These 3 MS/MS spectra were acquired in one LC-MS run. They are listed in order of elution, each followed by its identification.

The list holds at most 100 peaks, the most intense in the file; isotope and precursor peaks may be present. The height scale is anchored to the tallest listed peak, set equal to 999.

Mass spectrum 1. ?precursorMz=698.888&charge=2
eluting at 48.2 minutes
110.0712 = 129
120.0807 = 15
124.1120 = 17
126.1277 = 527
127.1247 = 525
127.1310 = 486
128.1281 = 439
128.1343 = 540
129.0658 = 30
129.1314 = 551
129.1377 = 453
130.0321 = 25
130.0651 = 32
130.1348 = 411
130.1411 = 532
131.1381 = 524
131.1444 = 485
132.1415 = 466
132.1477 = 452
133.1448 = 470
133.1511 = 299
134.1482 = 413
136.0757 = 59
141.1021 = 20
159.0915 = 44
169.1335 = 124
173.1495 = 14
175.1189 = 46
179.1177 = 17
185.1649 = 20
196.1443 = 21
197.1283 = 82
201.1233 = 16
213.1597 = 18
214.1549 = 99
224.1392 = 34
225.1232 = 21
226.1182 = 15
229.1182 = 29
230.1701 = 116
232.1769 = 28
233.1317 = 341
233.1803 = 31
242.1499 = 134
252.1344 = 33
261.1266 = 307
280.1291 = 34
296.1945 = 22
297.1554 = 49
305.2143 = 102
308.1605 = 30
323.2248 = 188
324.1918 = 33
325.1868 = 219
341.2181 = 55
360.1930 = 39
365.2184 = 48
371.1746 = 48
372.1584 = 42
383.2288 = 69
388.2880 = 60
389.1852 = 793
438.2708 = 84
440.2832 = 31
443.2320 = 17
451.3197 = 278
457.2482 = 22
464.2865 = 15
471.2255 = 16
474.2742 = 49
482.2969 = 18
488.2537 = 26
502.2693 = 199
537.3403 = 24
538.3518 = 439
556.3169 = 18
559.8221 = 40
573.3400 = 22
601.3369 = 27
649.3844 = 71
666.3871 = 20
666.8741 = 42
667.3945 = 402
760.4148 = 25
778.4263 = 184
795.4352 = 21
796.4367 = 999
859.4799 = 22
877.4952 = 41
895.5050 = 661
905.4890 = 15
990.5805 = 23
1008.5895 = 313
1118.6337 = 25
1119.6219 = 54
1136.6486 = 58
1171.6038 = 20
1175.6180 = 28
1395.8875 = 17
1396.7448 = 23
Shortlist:
1. M[Oxidation]LQLVEESK[TMTpro] (confidence 0.99)
Intensity explained: 88%; Species: Rattus norvegicus
What each peak is:
126.1277 → reporter ion
127.1247 → reporter ion
127.1310 → reporter ion
128.1281 → reporter ion
128.1343 → reporter ion
129.1314 → reporter ion
129.1377 → reporter ion
130.1348 → reporter ion
130.1411 → reporter ion
131.1381 → reporter ion
131.1444 → reporter ion
132.1415 → reporter ion
132.1477 → reporter ion
133.1448 → reporter ion
133.1511 → reporter ion
134.1482 → reporter ion
185.1649 → internal LV-CO
197.1283 → b2-CH4SO
201.1233 → internal VE-CO
213.1597 → internal LV
214.1549 → internal LQ-CO
229.1182 → internal VE
233.1317 → a2
242.1499 → internal LQ
261.1266 → b2
305.2143 → intact tag
325.1868 → b3-CH4SO
341.2181 → internal QLV
371.1746 → b3-H2O
372.1584 → b3-NH3
389.1852 → b3
438.2708 → b4-CH4SO
451.3197 → y1
474.2742 → a4
502.2693 → b4
537.3403 → b5-CH4SO
538.3518 → y2
559.8221 → y7-H2O(2+)
573.3400 → a5
601.3369 → b5
649.3844 → y3-H2O
667.3945 → y3
778.4263 → y4-H2O
796.4367 → y4
877.4952 → y5-H2O
895.5050 → y5
990.5805 → y6-H2O
1008.5895 → y6
1118.6337 → y7-H2O
1119.6219 → y7-NH3
1136.6486 → y7

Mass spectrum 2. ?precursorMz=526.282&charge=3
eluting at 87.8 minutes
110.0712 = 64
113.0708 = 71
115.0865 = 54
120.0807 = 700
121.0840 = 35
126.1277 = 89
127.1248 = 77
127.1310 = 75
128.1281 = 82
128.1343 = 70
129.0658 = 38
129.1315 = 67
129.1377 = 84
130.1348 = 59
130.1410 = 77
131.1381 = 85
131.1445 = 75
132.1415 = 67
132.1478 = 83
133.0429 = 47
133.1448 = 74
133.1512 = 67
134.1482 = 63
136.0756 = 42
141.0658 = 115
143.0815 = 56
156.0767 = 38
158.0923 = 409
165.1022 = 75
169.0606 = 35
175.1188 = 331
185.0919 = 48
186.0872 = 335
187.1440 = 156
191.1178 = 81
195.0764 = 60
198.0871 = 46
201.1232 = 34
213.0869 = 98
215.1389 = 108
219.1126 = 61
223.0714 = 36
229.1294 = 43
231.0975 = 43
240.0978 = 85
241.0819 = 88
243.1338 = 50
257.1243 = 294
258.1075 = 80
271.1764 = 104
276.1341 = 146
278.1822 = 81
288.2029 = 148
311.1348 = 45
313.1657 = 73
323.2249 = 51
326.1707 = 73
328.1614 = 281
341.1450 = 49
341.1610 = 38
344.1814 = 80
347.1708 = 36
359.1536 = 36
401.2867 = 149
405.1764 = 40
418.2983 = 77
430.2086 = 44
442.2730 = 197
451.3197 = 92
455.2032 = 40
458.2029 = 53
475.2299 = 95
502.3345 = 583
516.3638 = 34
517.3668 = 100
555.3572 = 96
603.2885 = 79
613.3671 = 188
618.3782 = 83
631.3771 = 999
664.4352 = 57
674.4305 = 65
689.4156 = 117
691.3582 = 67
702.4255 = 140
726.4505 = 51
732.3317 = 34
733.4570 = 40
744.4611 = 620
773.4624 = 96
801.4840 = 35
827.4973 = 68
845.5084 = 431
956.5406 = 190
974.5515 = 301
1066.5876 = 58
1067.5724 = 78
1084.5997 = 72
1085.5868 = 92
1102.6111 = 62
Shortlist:
1. NAAAFQETLETLIR (confidence 0.99)
Intensity explained: 79%; Species: Rattus norvegicus
What each peak is:
115.0865 → internal AA-CO
120.0807 → F immonium
121.0840 → F immonium 13C
126.1277 → reporter ion
127.1248 → reporter ion
127.1310 → reporter ion
128.1281 → reporter ion
128.1343 → reporter ion
129.1315 → reporter ion
129.1377 → reporter ion
130.1348 → reporter ion
130.1410 → reporter ion
131.1381 → reporter ion
131.1445 → reporter ion
132.1415 → reporter ion
132.1478 → reporter ion
133.1448 → reporter ion
133.1512 → reporter ion
134.1482 → reporter ion
143.0815 → internal AA
158.0923 → a2
169.0606 → b2-NH3
175.1188 → y1
186.0872 → b2
187.1440 → internal TL-CO
191.1178 → internal AF-CO
213.0869 → internal ET-H2O
215.1389 → internal TL
219.1126 → internal AF
229.1294 → a3
231.0975 → internal ET
240.0978 → b3-NH3
243.1338 → internal LE
257.1243 → b3
258.1075 → internal QE
271.1764 → y2-NH3
276.1341 → internal FQ
288.2029 → y2
311.1348 → b4-NH3
326.1707 → internal ETL-H2O
328.1614 → b4
341.1450 → internal QET-H2O
344.1814 → internal ETL
347.1708 → internal AFQ
359.1536 → internal QET
401.2867 → y3
405.1764 → internal FQE
458.2029 → b5-NH3
475.2299 → b5
502.3345 → y4
603.2885 → b6
613.3671 → y5-H2O
631.3771 → y5
726.4505 → y6-H2O
732.3317 → b7
744.4611 → y6
827.4973 → y7-H2O
845.5084 → y7
956.5406 → y8-H2O
974.5515 → y8
1084.5997 → y9-H2O
1085.5868 → y9-NH3
1102.6111 → y9

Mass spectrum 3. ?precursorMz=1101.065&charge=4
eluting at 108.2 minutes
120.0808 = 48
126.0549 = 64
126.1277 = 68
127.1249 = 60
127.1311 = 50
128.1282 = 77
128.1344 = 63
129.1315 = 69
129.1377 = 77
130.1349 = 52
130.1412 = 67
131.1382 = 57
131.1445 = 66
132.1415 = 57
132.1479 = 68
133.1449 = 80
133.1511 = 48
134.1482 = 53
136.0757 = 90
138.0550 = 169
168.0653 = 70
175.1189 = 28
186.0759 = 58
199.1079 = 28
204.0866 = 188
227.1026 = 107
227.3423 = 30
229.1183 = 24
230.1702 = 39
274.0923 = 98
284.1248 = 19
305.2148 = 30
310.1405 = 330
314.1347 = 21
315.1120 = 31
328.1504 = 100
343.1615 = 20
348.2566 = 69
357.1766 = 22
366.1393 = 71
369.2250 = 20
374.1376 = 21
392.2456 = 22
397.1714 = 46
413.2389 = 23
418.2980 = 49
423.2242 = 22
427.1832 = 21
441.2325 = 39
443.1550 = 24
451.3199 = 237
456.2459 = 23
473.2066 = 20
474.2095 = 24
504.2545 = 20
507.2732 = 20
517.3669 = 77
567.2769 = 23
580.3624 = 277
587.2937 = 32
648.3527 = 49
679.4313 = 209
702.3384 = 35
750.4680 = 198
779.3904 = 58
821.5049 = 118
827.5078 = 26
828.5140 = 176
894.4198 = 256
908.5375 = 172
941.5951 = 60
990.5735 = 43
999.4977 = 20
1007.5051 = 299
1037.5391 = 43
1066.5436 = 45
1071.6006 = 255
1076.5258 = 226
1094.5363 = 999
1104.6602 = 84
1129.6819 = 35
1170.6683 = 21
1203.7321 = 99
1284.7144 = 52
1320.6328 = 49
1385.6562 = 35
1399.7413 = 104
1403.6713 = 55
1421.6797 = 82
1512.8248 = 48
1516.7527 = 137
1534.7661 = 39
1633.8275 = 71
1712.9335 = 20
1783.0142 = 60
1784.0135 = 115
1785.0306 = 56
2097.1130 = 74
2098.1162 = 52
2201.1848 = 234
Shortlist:
1. [TMTpro]-LDDMDLSPETLVGGEN[Deamidated]GALVEVESLLDNVYSAAVEK[TMTpro] (confidence 0.90)
Intensity explained: 70%; Species: Rattus norvegicus
What each peak is:
126.1277 → reporter ion
127.1249 → reporter ion
127.1311 → reporter ion
128.1282 → reporter ion
128.1344 → reporter ion
129.1315 → reporter ion
129.1377 → reporter ion
130.1349 → reporter ion
130.1412 → reporter ion
131.1382 → reporter ion
131.1445 → reporter ion
132.1415 → reporter ion
132.1479 → reporter ion
133.1449 → reporter ion
133.1511 → reporter ion
134.1482 → reporter ion
136.0757 → Y immonium
199.1079 → internal PE-CO
227.1026 → internal PE
229.1183 → internal DL
305.2148 → intact tag
310.1405 → internal PET-H2O
314.1347 → internal SPE
328.1504 → internal PET
343.1615 → internal LDN
357.1766 → internal N[Deamidated]GAL
413.2389 → internal ALVE
418.2980 → b1
441.2325 → internal PETL
451.3199 → y1
456.2459 → internal LLDN
580.3624 → y2
648.3527 → b3
679.4313 → y3
750.4680 → y4
779.3904 → b4
821.5049 → y5
894.4198 → b5
908.5375 → y6
1007.5051 → b6
1066.5436 → a7
1071.6006 → y7
1076.5258 → b7-H2O
1094.5363 → b7
1170.6683 → y8
1284.7144 → y9
1320.6328 → b9
1399.7413 → y10
1403.6713 → b10-H2O
1421.6797 → b10
1512.8248 → y11
1516.7527 → b11-H2O
1534.7661 → b11
1633.8275 → b12
1712.9335 → y13

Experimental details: The sample material stems from Rattus norvegicus. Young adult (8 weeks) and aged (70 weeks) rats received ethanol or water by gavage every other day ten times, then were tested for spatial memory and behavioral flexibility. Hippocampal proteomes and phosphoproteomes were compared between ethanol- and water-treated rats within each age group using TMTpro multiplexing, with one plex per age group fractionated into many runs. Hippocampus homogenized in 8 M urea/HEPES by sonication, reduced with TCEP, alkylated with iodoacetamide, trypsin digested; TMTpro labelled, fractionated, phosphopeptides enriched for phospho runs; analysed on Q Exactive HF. Sample conditions: material: hippocampus; time: young adult (8 weeks old at start); tmt mix: ethanol gavage and water gavage rats; fraction: 20. Protein digestion was performed with trypsin. Data acquired on Q Exactive HF.